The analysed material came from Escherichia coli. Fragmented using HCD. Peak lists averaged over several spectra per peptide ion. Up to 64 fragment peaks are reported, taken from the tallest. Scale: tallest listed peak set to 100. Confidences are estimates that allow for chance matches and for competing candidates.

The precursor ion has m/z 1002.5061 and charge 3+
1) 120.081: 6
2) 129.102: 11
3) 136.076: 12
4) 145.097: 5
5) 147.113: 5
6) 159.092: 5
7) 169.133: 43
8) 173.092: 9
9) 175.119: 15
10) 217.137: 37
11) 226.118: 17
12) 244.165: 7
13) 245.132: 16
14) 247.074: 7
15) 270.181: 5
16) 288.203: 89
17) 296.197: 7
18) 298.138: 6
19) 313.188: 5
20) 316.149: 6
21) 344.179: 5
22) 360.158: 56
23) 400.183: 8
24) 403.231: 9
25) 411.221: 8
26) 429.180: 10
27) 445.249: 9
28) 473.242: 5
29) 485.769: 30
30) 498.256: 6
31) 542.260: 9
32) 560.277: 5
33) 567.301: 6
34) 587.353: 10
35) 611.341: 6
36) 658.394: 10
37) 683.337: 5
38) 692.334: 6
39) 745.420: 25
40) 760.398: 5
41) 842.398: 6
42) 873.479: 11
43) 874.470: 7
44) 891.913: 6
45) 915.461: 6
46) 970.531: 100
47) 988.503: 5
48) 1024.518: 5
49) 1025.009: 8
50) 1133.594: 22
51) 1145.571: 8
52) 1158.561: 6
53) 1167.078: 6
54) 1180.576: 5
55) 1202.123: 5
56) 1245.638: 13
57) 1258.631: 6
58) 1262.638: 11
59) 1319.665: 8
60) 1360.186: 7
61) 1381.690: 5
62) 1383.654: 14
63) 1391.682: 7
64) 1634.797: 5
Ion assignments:
- 175.119: y1
- 288.203: y2
- 403.231: y3
- 587.353: y5
- 658.394: y6
- 745.420: y7
- 873.479: y8
- 970.531: y9
- 485.769: y9++
- 1133.594: y10
- 567.301: y10++
- 1262.638: y11
- 1391.682: y12
- 760.398: y13++
- 1634.797: y14
- 1024.518: y17++
- 1167.078: y19++
- 245.132: b2
- 360.158: b3
- 473.242: b4
- 560.277: b5
- 1258.631: b10
- 1158.561: y19-NH3++
- 542.260: b5-H2O
- 217.137: a2
- 445.249: a4
- 226.118: internal PQ
- 247.074: internal MD
- 298.138: internal DLS-H2O
- 316.149: internal DLS
- 136.076: immonium Y
- 159.092: immonium W
- 874.470: y8 M+1
- 1025.009: y17++ M+1
First choice: LMDLSINK[Carbamyl]NWIDKEEYPQSAAIDLR
ID confidence: high, 99%
Not ruled out: none
Modifications: carbamylation on K8; Formula: C132H209N35O43S; Monoisotopic mass: 3004.4964 Da; Order taken from the database: L1-M2, N7-K8, N9-W10, A21-I22